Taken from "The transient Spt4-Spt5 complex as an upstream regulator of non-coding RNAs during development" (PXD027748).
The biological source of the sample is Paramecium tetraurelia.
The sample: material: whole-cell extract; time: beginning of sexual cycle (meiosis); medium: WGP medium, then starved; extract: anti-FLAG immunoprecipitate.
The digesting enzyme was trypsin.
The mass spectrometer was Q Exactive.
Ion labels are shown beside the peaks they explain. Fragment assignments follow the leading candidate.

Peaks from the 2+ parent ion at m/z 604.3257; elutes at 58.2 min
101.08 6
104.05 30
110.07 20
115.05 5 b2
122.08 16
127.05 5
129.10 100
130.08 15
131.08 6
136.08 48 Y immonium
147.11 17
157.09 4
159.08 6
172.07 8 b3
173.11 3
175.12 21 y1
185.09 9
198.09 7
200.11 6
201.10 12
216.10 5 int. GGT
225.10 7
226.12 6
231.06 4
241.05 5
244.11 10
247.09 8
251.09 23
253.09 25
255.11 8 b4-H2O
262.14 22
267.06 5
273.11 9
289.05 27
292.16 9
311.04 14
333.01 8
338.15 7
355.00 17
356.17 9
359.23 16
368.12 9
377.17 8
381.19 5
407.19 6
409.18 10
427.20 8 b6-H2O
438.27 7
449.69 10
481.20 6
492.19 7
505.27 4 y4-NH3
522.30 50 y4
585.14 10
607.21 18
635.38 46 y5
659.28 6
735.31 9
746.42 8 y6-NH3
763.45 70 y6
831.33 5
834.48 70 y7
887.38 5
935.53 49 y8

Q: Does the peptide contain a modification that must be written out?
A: No modification to report.

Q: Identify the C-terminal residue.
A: Arginine, i.e. R.

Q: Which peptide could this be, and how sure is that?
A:
1. GGGTTAQIYAIR - 0.99